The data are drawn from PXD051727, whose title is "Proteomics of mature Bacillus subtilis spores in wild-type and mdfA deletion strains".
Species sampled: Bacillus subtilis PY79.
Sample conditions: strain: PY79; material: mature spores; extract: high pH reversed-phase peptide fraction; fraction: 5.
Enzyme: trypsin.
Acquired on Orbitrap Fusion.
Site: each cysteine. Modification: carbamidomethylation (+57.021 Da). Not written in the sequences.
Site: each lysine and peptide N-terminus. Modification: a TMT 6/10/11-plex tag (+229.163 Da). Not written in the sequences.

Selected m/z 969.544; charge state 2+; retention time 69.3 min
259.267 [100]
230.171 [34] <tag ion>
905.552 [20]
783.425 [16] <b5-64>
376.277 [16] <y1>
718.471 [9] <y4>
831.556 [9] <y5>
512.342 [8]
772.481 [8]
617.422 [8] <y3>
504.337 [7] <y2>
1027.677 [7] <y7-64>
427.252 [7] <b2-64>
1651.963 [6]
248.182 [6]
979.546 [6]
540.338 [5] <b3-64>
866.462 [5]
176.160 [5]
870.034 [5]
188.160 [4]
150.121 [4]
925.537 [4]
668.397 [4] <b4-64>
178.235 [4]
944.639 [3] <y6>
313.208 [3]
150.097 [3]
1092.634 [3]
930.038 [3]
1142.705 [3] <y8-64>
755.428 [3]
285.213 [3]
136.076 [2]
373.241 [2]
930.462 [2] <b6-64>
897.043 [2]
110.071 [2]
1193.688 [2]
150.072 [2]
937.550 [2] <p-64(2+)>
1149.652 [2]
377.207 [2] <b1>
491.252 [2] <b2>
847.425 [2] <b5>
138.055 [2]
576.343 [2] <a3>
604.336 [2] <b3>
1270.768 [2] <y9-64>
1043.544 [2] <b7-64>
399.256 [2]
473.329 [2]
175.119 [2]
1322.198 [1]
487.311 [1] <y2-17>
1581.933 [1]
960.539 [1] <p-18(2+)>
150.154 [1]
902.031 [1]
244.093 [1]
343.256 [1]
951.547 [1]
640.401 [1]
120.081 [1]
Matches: {"M(ox)NIQDM(ox)ILTLQK": 0.99}
Modifications: oxidation on M1 and oxidation on M6 | Formula: C78[13C]8H150N18[15N]2O25S2 | Matched intensity: 38% | Bond coverage: 10 of 11 | Protein: Glycine--tRNA ligase alpha subunit (glyQ, P54380) | Position in protein: 1-12 | Order not shown by the fragments: Q4-D5